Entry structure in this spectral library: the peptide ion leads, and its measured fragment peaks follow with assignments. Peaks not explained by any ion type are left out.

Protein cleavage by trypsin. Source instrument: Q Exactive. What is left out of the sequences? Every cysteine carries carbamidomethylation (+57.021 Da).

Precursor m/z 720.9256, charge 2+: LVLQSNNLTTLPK
101.072 222 imm. Q
129.102 418 y1-H2O+
130.086 96 y1-NH3+
147.113 324 y1+
185.165 958 a2+
213.160 999 b2+
226.155 98 y2-H2O+
244.166 721 y2+
326.244 103 b3+
458.297 76 y4+
672.429 54 y6+
786.472 58 y7+
987.546 434 y9+
1115.604 216 y10+
1228.693 112 y11+
Estimated confidence: near certain, 99%

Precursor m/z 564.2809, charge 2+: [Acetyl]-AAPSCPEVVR
84.045 175 imm. E-H2O
102.056 100 imm. E
133.044 104 imm. C(cam)
157.098 307 a2+
167.082 157 b2-H2O+
175.120 302 y1+
185.093 392 b2+
327.113 103 int(PSC-H2O)
345.124 96 int(PSC)
351.167 118 b4-H2O+
599.353 999 y5+
759.384 180 y6+
846.416 459 y7+
943.469 417 y8+
Estimated confidence: near certain, 99%

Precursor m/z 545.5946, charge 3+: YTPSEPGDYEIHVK
129.102 114 y1-H2O+
130.087 88 y1-NH3+
136.076 999 imm. Y
147.113 112 y1+
155.081 48 int(PG)
157.097 152 int(PS-CO)
167.082 327 int(PS-H2O)
185.092 189 int(PS)
189.087 36 int(SE-CO)
199.071 19 int(SE-H2O)
209.140 52 int(HV-CO)
217.082 19 int(SE)
237.123 642 a2+
237.134 118 int(HV)
246.181 100 y2+
251.150 36 int(IH)
265.118 172 b2+
270.109 93 int(PGD)
293.113 18 int(YE)
296.124 323 int(PSE-H2O)
314.134 218 int(PSE)
350.218 43 int(IHV)
380.193 45 int(EIH)
383.240 175 y3+
468.209 15 int(PSEPG)
496.325 147 y4+
529.270 35 y9++
560.235 31 b5-H2O+
562.214 41 int(PGDYE)
583.236 68 int(PSEPGD)
625.367 94 y5+
675.301 28 b6+
788.430 79 y6+
903.457 32 y7+
960.477 68 y8+
1039.516 16 y9-H2O+
1057.532 283 y9+
1273.614 25 y11+
Estimated confidence: near certain, 99%

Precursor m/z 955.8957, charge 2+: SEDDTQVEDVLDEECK
147.113 379 y1+
189.087 651 a2+
199.071 98 b2-H2O+
217.082 643 b2+
230.114 468 int(TQ)
231.061 106 int(DD)
245.077 61 int(ED)
289.133 69 y2-H2O+
307.143 742 y2+
314.098 111 b3-H2O+
329.183 62 int(TQV)
332.109 506 b3+
418.175 122 y3-H2O+
429.125 116 b4-H2O+
436.186 149 y3+
447.136 314 b4+
460.168 74 int(DDTQ)
530.174 120 b5-H2O+
548.184 338 b5+
565.228 328 y4+
658.232 119 b6-H2O+
676.243 114 b6+
680.255 619 y5+
757.300 70 b7-H2O+
775.309 70 b7+
793.339 559 y6+
892.407 282 y7+
1007.435 429 y8+
1136.479 999 y9+
1235.545 779 y10+
1363.603 110 y11+
1464.651 77 y12+
Estimated confidence: near certain, 99%

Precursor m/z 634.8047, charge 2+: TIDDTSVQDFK
101.072 107 imm. Q
120.081 35 imm. F
129.102 85 y1-H2O+
130.086 31 y1-NH3+
147.113 56 y1+
187.144 999 a2+
215.139 92 b2+
217.083 24 int(DT)
231.062 10 int(DD)
244.093 22 int(QD)
294.181 54 y2+
330.166 10 b3+
409.208 29 y3+
519.255 37 y4-H2O+
520.240 30 y4-NH3+
537.266 49 y4+
723.367 30 y6+
824.414 34 y7+
939.441 28 y8+
1054.469 145 y9+
Estimated confidence: near certain, 99%

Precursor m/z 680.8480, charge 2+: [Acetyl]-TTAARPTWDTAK
112.087 68 imm. R-NH3
116.071 92 a1+
129.103 999 y1-H2O+
130.087 684 y1-NH3+
144.066 68 b1+
147.113 973 y1+
200.139 78 y2-H2O+
218.150 315 y2+
227.103 315 b2-H2O+
245.114 70 b2+
298.140 89 b3-H2O+
319.197 406 y3+
434.225 80 y4+
543.289 88 b5+
741.389 90 b7+
927.469 64 b8+
1042.496 721 b9+
1143.543 248 b10+
1186.586 130 a11+
1214.579 253 b11+
Estimated confidence: near certain, 99%